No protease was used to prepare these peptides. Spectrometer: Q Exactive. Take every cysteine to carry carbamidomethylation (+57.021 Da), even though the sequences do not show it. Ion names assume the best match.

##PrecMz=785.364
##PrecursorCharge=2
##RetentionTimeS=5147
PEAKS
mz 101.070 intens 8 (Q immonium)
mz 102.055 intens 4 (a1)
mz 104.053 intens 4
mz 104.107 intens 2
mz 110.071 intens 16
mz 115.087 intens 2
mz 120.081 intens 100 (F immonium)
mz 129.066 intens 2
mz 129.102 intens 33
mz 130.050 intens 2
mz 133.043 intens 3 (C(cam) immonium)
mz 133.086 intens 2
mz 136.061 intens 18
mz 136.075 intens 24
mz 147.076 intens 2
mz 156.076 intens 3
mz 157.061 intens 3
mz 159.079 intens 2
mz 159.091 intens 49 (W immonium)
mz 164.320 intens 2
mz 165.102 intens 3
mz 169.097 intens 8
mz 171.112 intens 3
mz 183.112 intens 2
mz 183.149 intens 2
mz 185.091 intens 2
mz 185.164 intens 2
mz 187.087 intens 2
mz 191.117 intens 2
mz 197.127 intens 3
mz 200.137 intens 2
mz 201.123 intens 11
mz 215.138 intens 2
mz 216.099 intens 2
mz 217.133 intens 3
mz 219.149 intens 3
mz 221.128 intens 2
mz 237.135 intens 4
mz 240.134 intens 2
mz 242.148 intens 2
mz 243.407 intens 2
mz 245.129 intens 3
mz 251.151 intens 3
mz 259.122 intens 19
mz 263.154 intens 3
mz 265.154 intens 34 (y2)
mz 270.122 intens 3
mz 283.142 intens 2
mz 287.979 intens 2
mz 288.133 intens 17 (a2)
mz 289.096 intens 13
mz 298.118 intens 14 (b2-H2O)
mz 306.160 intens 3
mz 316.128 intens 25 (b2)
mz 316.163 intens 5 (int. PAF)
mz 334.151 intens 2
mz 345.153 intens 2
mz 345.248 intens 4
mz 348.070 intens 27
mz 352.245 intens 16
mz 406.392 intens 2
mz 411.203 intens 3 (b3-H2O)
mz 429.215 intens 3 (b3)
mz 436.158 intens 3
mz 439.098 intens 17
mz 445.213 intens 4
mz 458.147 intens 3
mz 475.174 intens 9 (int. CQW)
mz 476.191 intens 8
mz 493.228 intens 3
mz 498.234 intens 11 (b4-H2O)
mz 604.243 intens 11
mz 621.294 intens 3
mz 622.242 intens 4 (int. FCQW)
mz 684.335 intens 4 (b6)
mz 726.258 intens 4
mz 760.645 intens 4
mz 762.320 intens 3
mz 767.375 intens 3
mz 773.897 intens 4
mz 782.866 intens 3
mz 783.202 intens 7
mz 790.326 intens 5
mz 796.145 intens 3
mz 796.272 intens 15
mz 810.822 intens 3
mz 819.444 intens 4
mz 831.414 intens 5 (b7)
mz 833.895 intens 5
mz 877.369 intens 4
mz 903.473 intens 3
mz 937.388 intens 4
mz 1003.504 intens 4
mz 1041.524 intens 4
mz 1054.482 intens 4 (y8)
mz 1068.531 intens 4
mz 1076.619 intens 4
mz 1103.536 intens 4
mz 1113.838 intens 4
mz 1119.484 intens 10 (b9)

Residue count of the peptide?
The peptide has 12 residues.

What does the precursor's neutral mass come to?
1568.713 Da, where the mass equals 2 times (m/z − 1.00728).

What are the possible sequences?
- EWISPAFCQWFV	99%

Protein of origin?
Mast cell carboxypeptidase A (Cpa3, P15089), residues 179 to 190; number of other genes with the same peptide: 1.

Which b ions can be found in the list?
b2, b3, b6, b7 and b9.

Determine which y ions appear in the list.
y2 and y8.